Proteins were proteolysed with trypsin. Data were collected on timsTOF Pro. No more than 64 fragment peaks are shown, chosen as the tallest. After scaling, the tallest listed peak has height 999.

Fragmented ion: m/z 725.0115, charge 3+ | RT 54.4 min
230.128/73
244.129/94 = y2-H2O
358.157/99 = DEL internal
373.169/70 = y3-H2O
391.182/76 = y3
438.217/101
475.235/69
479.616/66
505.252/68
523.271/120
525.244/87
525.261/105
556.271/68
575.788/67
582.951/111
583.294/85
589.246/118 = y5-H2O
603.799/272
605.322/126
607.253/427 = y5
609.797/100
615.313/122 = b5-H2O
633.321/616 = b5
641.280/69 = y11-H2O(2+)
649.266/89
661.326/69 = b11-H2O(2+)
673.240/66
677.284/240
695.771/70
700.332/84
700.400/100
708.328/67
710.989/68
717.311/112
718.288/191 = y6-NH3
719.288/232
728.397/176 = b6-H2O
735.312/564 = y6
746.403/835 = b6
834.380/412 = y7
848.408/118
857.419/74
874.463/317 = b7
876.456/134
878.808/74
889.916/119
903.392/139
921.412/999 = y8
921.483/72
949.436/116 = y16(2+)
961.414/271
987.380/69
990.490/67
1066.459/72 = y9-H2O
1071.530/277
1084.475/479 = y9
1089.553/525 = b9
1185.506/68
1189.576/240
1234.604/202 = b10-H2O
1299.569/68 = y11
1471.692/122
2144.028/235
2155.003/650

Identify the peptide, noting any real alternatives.
KFDELLQNTYSVQSEEDK (confident, 99%)

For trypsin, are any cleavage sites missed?
Missed sites: 1, after K1.

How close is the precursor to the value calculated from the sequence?
-4.4 ppm, based on a calculated m/z of 725.0147.